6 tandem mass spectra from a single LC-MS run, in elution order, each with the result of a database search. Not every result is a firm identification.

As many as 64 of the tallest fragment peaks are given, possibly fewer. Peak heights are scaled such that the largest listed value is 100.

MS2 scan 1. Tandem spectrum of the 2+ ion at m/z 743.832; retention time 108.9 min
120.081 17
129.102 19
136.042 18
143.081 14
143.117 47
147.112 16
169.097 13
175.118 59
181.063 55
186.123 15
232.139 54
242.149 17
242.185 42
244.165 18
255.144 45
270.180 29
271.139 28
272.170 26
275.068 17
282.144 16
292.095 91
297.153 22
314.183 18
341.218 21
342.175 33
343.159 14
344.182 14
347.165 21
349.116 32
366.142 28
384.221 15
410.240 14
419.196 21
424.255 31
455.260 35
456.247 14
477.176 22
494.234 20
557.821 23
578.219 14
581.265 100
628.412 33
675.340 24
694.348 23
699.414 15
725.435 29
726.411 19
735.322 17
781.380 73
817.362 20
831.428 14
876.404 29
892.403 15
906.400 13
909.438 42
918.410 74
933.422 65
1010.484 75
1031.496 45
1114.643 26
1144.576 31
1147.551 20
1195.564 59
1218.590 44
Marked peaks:
| m/z | ion |
|---|---|
| 175.118 | y1 +R |
| 232.139 | y2 +G |
| 347.165 | y3 +D |
| 494.234 | y4 +F |
| 581.265 | y5 +S |
| 694.348 | y6 +I |
| 781.380 | y7 +S |
| 909.438 | y8 +Q |
| 1010.484 | y9 +T |
| 1195.564 | y11 +GQ |
| 292.095 | b2 +M(diox)Q |
| 349.116 | b3 +G |
| 477.176 | b4 +Q |
| 578.219 | b5 +T |
| 906.400 | b8 +QSI |
| 275.068 | b2-NH3 |
| 136.042 | a1 |
| 735.322 | precursor-NH3^2 |
| 120.081 | immonium F |
Call: M(diox)QGQTQSISFDGR
P(correct): 0.85
Other candidates: none
Calculated monoisotopic mass: 1485.6518 Da | Cleavages seen: 11 of 12

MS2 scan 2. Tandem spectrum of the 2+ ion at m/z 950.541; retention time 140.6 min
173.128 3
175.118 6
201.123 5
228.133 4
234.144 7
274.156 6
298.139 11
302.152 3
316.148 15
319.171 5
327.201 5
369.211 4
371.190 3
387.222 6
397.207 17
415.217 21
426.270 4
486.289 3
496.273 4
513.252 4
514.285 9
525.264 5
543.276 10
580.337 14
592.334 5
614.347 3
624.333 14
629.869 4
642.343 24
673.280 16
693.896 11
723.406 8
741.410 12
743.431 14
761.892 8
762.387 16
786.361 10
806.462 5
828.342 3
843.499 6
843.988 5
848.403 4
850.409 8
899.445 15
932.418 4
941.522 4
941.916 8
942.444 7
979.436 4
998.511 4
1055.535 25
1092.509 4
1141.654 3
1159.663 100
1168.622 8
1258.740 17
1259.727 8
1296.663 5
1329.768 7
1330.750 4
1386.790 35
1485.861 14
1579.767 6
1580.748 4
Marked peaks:
| m/z | ion |
|---|---|
| 234.144 | y2 +SK |
| 592.334 | y6 |
| 806.462 | y8 +TL |
| 1159.663 | y11 +PK(cam)A |
| 580.337 | y11^2 |
| 1258.740 | y12 +V |
| 629.869 | y12^2 |
| 1329.768 | y13 +A |
| 1386.790 | y14 +G |
| 693.896 | y14^2 |
| 1485.861 | y15 +V |
| 743.431 | y15^2 |
| 843.499 | y17^2 +TV |
| 316.148 | b3 +VDT |
| 415.217 | b4 +V |
| 514.285 | b5 +V |
| 642.343 | b7 +GA |
| 741.410 | b8 +V |
| 1141.654 | y11-H2O |
| 298.139 | b3-H2O |
| 397.207 | b4-H2O |
| 496.273 | b5-H2O |
| 624.333 | b7-H2O |
| 723.406 | b8-H2O |
| 387.222 | a4 |
| 486.289 | a5 |
| 614.347 | a7 |
| 941.522 | precursor-H2O^2 |
| 173.128 | int(TV-CO) |
| 201.123 | int(TV) |
| 228.133 | int(VGA) |
| 327.201 | int(VVGA) |
Call: VDTVVGAVPK(cam)ATLSGTISK
P(correct): 0.70
Other candidates: none

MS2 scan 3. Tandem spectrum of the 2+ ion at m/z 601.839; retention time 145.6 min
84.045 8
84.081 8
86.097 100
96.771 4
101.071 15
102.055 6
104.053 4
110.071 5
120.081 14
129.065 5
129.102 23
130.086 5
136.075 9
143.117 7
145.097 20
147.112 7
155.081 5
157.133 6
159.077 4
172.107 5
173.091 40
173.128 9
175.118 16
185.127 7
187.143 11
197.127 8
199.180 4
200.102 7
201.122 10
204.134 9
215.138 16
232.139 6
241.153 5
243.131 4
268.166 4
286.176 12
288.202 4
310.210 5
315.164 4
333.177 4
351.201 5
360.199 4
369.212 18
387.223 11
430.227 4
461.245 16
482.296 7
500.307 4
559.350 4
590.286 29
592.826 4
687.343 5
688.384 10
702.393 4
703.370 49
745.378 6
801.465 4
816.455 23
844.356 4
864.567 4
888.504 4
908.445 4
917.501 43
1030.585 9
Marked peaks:
| m/z | ion |
|---|---|
| 175.118 | y1 +R |
| 232.139 | y2 +G |
| 360.199 | y3 +Q |
| 461.245 | y4 +T |
| 590.286 | y5 +E |
| 703.370 | y6 +L |
| 816.455 | y7 +L |
| 917.501 | y8 +T |
| 1030.585 | y9 +I |
| 173.091 | b2 +TA |
| 286.176 | b3 +I |
| 387.223 | b4 +T |
| 500.307 | b5 +L |
| 155.081 | b2-H2O |
| 268.166 | b3-H2O |
| 369.212 | b4-H2O |
| 482.296 | b5-H2O |
| 145.097 | a2 |
| 157.133 | int(AI-CO) |
| 185.127 | int(AI) |
| 187.143 | int(IT-CO) |
| 197.127 | int(IT-H2O) |
| 215.138 | int(IT) |
| 243.131 | int(LE) |
| 84.045 | immonium E-H2O |
| 86.097 | immonium L/I |
| 101.071 | immonium Q |
| 102.055 | immonium E |
Call: TAITLLETQGR
P(correct): 0.99
Other candidates: none
Calculated monoisotopic mass: 1201.6667 Da | Cleavages seen: 9 of 10

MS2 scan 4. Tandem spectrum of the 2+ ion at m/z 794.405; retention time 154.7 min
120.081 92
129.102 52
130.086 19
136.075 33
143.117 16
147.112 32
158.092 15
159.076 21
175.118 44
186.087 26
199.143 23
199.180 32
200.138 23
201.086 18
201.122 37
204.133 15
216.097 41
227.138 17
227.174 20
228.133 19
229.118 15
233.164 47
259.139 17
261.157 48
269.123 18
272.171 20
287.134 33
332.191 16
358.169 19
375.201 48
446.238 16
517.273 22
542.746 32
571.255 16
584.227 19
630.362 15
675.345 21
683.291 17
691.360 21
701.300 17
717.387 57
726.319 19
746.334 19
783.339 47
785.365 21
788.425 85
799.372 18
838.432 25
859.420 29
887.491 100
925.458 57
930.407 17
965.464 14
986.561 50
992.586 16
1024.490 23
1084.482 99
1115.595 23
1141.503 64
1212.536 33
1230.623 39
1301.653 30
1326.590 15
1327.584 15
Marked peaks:
| m/z | ion |
|---|---|
| 147.112 | y1 +K |
| 204.133 | y2 +G |
| 261.157 | y3 +G |
| 332.191 | y4 +A |
| 517.273 | y6 +NA |
| 630.362 | y7 +I |
| 717.387 | y8 +S |
| 788.425 | y9 +A |
| 887.491 | y10 +V |
| 986.561 | y11 +V |
| 1115.595 | y12 +E |
| 1230.623 | y13 +D |
| 1301.653 | y14 +A |
| 159.076 | b2 +SA |
| 216.097 | b3 +G |
| 287.134 | b4 +A |
| 358.169 | b5 +A |
| 701.300 | b8 +DEV |
| 129.102 | y1-H2O |
| 130.086 | y1-NH3 |
| 269.123 | b4-H2O |
| 584.227 | b7-H2O |
| 683.291 | b8-H2O |
| 259.139 | a4 |
| 186.087 | int(AGG) |
Call: SAGAADEVVASINAAGGK
P(correct): 0.99
Other candidates: none
Calculated monoisotopic mass: 1586.7900 Da | Cleavages seen: 15 of 17

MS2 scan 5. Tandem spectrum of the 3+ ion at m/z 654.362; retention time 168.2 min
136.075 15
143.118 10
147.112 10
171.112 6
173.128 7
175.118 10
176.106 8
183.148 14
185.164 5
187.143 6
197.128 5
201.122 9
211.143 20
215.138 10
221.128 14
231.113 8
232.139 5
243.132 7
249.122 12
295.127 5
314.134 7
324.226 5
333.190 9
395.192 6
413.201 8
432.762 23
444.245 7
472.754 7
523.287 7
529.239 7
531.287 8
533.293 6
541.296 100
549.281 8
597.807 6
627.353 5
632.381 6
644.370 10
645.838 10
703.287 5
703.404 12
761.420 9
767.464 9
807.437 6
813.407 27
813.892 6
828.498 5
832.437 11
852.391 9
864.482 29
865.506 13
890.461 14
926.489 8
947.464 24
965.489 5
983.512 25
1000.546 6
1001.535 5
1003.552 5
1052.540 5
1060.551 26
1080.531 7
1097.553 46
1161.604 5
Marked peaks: -
Call: unidentified

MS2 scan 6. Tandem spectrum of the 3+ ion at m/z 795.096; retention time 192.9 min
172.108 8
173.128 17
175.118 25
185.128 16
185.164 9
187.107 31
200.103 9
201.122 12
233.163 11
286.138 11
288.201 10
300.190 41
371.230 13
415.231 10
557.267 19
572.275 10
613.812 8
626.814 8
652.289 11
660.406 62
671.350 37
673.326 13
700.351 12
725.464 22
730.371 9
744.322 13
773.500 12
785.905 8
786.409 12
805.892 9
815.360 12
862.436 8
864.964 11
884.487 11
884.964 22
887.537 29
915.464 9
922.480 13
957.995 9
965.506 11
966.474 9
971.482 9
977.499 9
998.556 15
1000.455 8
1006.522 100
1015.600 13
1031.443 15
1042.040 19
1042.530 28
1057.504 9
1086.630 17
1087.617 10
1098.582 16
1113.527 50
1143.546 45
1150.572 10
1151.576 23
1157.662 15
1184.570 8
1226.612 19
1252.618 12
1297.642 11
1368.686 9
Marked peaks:
| m/z | ion |
|---|---|
| 660.406 | y6 |
| 773.500 | y7 +I |
| 887.537 | y8 +N |
| 1015.600 | y9 +Q |
| 1086.630 | y10 +A |
| 1157.662 | y11 +A |
| 1113.527 | b11 |
| 557.267 | b11^2 |
| 1226.612 | b12 +I |
| 613.812 | b12^2 |
| 1297.642 | b13 +A |
| 1368.686 | b14 +A |
| 805.892 | b16^2 +QN |
| 862.436 | b17^2 +I |
| 300.190 | y3-NH3 |
| 998.556 | y9-NH3 |
| 233.163 | a2 |
| 415.231 | int(PVFA) |
Call: IFSTQDHAAAAIAAQNIPVFAVK
P(correct): 0.90
Other candidates: none
Calculated monoisotopic mass: 2382.2696 Da | Cleavages seen: 7 of 22

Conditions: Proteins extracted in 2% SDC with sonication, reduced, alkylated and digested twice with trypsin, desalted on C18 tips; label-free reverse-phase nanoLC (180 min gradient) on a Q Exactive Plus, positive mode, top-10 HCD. Conditions of this sample: organism: Synechococcus; treatment: cyanophage infection. The protease used was trypsin. Fragment ions were generated by HCD.